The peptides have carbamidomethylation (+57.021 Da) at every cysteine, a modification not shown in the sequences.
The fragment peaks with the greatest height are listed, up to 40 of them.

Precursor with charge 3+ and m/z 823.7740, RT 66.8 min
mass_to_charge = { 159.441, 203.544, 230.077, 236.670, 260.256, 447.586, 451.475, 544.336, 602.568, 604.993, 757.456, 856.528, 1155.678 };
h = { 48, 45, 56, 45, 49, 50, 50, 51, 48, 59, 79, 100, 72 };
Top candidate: DNLTDLEITDAIAEVVNVIGGVAK
Est. probability: 0.60
Not ruled out: something else (confidence 0.40)
Observed mass: 2468.300 Da
What each peak is:
- 230.077: b2
- 757.456: y8
- 856.528: y9
- 1155.678: y12

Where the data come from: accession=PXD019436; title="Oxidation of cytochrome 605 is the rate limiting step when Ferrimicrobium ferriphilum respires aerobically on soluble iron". The sample material stems from Ferrimicrobium acidiphilum DSM 19497. enzyme=trypsin. Fragment spectra were generated by HCD and measured on Orbitrap Fusion.